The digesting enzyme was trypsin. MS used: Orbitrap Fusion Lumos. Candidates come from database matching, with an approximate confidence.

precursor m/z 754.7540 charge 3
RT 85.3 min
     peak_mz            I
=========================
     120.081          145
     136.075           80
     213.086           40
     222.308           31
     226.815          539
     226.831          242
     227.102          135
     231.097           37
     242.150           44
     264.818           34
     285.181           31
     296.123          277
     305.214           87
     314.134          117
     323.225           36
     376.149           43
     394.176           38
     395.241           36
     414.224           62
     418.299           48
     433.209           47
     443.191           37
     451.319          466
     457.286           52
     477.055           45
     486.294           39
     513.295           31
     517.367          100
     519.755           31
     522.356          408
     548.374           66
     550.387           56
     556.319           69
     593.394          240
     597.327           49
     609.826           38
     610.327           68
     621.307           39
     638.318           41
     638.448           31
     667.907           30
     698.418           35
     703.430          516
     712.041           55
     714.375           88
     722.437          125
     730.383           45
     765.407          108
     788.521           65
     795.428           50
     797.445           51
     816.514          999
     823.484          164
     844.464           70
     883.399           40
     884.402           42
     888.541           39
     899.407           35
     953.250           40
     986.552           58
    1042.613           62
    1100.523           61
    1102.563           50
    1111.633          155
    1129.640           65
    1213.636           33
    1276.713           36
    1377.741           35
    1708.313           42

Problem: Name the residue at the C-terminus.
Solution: The residue is lysine (K).

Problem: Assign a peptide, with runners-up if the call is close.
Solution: [+304.2071]-LVADLPESFYTQ[+0.9840]AAK[+304.2071] (firm, 99%)

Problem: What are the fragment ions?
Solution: F immonium at 120.081, Y immonium at 136.075, int TQ[+0.9840]-H2O at 213.086, int PE at 227.102, int TQ[+0.9840] at 231.097, int PES-H2O at 296.123, tag ion at 305.214, int PES at 314.134, b1 at 418.299, y1 at 451.319, b2 at 517.367, y2 at 522.356, y3 at 593.394, b4 at 703.430, y4 at 722.437, a5 at 788.521, b5 at 816.514, y5 at 823.484, y6 at 986.552, b7 at 1042.613, b8-H2O at 1111.633, b8 at 1129.640, b9 at 1276.713

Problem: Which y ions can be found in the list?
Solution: y1, y2, y3, y4, y5 and y6.

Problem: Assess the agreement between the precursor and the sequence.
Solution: -1.7 ppm, based on a calculated m/z of 754.7553.